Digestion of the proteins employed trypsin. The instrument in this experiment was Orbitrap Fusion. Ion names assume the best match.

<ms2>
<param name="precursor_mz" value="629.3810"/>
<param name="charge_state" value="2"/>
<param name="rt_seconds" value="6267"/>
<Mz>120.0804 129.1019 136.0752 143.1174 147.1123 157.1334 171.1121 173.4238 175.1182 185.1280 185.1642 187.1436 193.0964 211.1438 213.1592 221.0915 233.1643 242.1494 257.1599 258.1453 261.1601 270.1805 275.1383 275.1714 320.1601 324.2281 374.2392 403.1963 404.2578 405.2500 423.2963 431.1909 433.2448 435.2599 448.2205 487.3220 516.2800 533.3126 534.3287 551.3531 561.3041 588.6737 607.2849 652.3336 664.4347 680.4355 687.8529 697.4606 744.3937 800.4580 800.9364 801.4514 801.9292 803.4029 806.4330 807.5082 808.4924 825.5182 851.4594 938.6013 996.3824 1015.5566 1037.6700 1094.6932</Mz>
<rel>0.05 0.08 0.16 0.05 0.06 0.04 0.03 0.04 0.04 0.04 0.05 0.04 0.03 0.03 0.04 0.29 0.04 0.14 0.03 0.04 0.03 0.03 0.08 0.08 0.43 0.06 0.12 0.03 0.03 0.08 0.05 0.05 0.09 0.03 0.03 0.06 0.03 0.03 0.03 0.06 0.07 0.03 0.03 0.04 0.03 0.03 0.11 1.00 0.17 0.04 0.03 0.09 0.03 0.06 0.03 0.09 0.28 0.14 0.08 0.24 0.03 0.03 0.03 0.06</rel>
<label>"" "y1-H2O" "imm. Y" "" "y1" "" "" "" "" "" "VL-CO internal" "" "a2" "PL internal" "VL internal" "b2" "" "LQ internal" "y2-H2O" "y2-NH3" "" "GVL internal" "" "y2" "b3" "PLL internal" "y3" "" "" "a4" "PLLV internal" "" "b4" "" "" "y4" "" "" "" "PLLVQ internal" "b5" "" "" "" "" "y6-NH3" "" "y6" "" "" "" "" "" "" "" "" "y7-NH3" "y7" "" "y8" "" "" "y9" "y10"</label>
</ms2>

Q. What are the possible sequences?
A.
1. YGVLQPLLVQK (99%)

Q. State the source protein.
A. ParB family chromosome partitioning protein (ABID13_005350, A0ABV2G5W5, Enterocloster citroniae), residues 77 to 87 (shared; other genes: 2).

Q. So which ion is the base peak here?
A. The ion at m/z 697.4606 is y6, corresponding to the last 6 residues (PLLVQK), charge 1+.

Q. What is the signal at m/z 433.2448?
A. It is b4 at m/z 433.2448: the first 4 residues (YGVL), charge 1+.